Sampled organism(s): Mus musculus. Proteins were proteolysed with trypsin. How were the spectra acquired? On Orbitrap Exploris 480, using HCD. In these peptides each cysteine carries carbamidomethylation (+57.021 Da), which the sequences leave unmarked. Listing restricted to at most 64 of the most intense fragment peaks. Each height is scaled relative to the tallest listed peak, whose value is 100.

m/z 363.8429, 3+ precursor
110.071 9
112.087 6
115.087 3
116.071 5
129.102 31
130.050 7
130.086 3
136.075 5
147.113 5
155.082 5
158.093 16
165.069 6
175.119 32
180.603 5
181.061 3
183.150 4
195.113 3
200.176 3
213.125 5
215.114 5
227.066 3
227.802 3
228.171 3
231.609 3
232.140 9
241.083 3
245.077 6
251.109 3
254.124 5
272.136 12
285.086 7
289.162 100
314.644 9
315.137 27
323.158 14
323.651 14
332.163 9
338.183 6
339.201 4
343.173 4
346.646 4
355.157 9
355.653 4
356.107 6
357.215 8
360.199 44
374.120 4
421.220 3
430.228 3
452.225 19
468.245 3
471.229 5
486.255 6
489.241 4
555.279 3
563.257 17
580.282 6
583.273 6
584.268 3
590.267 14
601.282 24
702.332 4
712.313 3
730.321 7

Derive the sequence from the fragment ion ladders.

The neutral mass calculated from the precursor m/z 363.8429 and charge 3+ is 1088.507 Da.

y ladder, starting at 19.018 for water plus a proton, read from the C-terminus:
y1 175.119: +156.101 = R
y2 232.140: +57.021 = G
y3 289.162: +57.022 = G
y4 360.199: +71.037 = A
y5 489.241: +129.042 = E
From: last y ion; to: whole peptide (MH+); difference: 600.27 = unidentified residues

b series, reading in from the N-terminus, initial value a proton (1.007):
b2 228.171: +227.164 = a gap that could be K + V
b3 357.215: +129.044 = E
b4 486.255: +129.040 = E
b5 601.282: +115.027 = D
b6 730.321: +129.039 = E

Partial sequence: (227.164 Da)EEDEAGGR.

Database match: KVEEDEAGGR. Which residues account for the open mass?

227.164 Da is KV, whose residues add up to 227.163.
Its calculated mass is 1088.510 Da, and the precursor gives 1088.507.

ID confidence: very strong
Labelled peaks:
immonium R-17	112.09
y1-17	158.09
y1	175.12
y4^2+	180.60
a2	200.18
y2-17	215.11
int. ED-18	227.07
b2	228.17
y2	232.14
int. ED	245.08
y3-17	272.14
y3	289.16
b3-18	339.20
y4-17	343.17
int. EED-18	356.11
b3	357.22
y4	360.20
int. EED	374.12
b4-18	468.25
y5-18	471.23
b4	486.26
y5	489.24
b5-18	583.27
b5	601.28
a6	702.33
b6-18	712.31
b6	730.32